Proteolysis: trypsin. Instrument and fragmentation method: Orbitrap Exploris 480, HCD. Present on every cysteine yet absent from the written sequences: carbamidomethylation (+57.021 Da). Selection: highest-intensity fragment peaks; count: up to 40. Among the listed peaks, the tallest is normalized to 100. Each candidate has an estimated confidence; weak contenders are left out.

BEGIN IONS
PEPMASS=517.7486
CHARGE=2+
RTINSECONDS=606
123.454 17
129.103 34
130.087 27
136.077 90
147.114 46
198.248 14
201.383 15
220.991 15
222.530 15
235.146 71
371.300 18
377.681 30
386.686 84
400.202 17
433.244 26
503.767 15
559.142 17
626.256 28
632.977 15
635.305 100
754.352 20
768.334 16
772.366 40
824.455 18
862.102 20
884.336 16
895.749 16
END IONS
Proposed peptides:
#1 YVHSDTNAK	secure, 98%
Elemental formula: C44H67N13O16
Precursor mass error: -0.2 ppm
Cleavages seen: 4 of 8
Residues whose order the peaks leave open: Y1-V2, S4-D5, T6-A8
Fragment matches: 635.305 is y6 | 136.077 is immonium Y | 386.686 is y7^2 | 235.146 is a2 | 147.114 is y1 | 772.366 is y7 | 129.103 is y1-18 | 377.681 is y7-18^2 | 130.087 is y1-17 | 433.244 is y4 | 754.352 is y7-18 | 400.202 is b3